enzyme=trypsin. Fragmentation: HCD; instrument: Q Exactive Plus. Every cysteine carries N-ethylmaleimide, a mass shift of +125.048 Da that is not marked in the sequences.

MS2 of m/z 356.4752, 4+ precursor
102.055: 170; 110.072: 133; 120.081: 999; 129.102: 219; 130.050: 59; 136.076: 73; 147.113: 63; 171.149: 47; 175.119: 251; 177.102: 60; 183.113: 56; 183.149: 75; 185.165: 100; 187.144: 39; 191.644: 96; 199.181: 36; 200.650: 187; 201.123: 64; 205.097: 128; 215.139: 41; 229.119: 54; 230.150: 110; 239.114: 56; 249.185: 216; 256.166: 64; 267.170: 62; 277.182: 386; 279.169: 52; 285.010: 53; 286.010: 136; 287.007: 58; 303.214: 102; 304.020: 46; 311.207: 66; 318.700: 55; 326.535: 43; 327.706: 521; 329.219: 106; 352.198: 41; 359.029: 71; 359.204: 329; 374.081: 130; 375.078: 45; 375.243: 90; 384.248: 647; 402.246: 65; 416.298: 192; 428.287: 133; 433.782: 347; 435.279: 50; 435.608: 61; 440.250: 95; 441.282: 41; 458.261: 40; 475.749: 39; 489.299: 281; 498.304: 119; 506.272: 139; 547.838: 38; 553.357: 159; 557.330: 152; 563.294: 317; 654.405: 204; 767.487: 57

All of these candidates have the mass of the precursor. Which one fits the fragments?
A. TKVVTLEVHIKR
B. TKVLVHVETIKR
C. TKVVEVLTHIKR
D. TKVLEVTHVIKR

Selected: C, TKVVEVLTHIKR. Count the b and y ions that match: 11 for A, 7 for B, 18 for C and 7 for D.

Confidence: very high
Assigned peaks: y6^2+ = 384.248, y5^2+ = 327.706, y4^2+ = 277.182, y7^2+ = 433.782, y8-H2O^2+ = 489.299, y1 = 175.119, y5 = 654.405, y3 = 416.298, Imm-E = 102.055, y4 = 553.357, b5 = 557.330, b4 = 428.287, Imm-H = 110.072, y8^2+ = 498.304, b2 = 230.150, b3 = 329.219, y2 = 303.214, y6-H2O^2+ = 375.243, b3-H2O = 311.207, VE-CO internal = 201.123, y6 = 767.487, TH internal = 239.114, y5-H2O^2+ = 318.700, VE internal = 229.119, b5^2+ = 279.169, y11^3+ = 441.282, LTH internal = 352.198, LT internal = 215.139, LT-CO internal = 187.144, y9^2+ = 547.838